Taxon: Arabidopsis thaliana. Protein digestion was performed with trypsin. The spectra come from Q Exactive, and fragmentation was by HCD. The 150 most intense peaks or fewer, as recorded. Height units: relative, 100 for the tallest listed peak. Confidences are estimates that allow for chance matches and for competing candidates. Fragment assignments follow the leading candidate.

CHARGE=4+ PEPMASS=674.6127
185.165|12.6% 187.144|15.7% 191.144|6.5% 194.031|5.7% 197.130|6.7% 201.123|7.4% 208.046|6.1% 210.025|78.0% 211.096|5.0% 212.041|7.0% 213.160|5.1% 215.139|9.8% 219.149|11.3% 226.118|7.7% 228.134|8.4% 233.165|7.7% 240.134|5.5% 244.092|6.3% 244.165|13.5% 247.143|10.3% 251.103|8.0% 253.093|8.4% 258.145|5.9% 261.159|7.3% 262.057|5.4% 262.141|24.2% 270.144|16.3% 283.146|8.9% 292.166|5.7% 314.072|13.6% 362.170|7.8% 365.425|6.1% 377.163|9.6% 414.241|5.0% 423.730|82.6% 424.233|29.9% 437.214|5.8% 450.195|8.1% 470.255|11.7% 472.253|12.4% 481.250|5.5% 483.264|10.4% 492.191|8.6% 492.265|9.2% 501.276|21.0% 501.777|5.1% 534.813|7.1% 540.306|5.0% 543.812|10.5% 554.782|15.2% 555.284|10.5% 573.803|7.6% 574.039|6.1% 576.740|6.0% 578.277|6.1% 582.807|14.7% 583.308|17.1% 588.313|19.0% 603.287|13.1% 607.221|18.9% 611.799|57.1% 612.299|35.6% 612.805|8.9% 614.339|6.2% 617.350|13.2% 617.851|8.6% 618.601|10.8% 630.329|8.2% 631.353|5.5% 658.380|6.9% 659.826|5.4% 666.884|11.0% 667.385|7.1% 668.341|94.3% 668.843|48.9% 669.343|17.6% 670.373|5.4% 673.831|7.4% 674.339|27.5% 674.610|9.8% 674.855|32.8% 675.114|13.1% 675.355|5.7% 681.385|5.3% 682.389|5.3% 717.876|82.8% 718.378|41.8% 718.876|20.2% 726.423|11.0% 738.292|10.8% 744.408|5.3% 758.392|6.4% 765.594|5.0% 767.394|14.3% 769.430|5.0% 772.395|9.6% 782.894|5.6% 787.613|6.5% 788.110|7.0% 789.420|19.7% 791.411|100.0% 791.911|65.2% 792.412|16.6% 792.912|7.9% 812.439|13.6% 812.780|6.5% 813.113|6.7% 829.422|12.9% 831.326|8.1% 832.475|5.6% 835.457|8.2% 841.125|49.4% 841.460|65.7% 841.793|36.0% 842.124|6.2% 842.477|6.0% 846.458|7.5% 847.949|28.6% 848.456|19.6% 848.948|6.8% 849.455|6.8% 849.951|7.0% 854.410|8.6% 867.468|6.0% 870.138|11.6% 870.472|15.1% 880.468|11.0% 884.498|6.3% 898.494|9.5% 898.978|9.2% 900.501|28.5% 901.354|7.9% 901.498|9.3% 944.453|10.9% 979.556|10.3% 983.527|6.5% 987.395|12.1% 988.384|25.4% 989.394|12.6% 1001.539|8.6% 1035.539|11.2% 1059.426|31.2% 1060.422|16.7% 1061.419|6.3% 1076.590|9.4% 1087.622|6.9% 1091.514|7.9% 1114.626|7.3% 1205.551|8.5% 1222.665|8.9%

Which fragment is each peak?
- y7, 846.458
- y7^2, 423.730
- y8^2, 481.250
- y9^2, 554.782
- y10^2, 611.799
- y11^2, 668.341
- y12^2, 717.876
- y13^2, 791.411
- y14^2, 847.949
- y15^2, 898.494
- y23^3, 870.138
- b6, 588.313
- b8, 772.395
- b9, 900.501
- b10, 1001.539
- b10^2, 501.276
- b11, 1114.626
- b12^2, 631.353
- b23^3, 841.125
- y5-NH3, 630.329
- y6-NH3, 758.392
- y7-NH3, 829.422
- y8-NH3, 944.453
- y9-NH3, 1091.514
- y10-NH3, 1205.551
- y10-NH3^2, 603.287
- y11-NH3^2, 659.826
- y13-NH3^2, 782.894
- b3-H2O, 244.092
- b10-H2O, 983.527
- b10-H2O^2, 492.265
- precursor^4, 674.610
- int VI-CO, 185.165
- int TL-CO, 187.144
- int TL-H2O, 197.130
- int VI, 213.160
- int TL, 215.139
- int FV-CO, 219.149
- int IN, 228.134
- int LF-CO, 233.165
- int SGL-H2O, 240.134
- int FV, 247.143
- int SGL, 258.145
- int LF, 261.159
- y7^2 iso1, 424.233
- b10^2 iso1, 501.777
- y9^2 iso1, 555.284
- y10^2 iso1, 612.299
- y10^2 iso2, 612.805
- y11^2 iso1, 668.843
- y11^2 iso2, 669.343
- y12^2 iso1, 718.378
- y12^2 iso2, 718.876
- y13^2 iso1, 791.911
- y13^2 iso2, 792.412
- y13^2 iso3, 792.912
- b23^3 iso1, 841.460
- b23^3 iso2, 841.793
- b23^3 iso3, 842.124
- y14^2 iso1, 848.456
- y23^3 iso1, 870.472
- b9 iso1, 901.498

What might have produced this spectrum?
SSSGLRPSKTLFVINFDAQNTRTR
Est. probability: 99%

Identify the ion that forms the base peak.
That's y13^2 at m/z 791.411, in other words the last 13 residues (FVINFDAQNTRTR), charge 2+.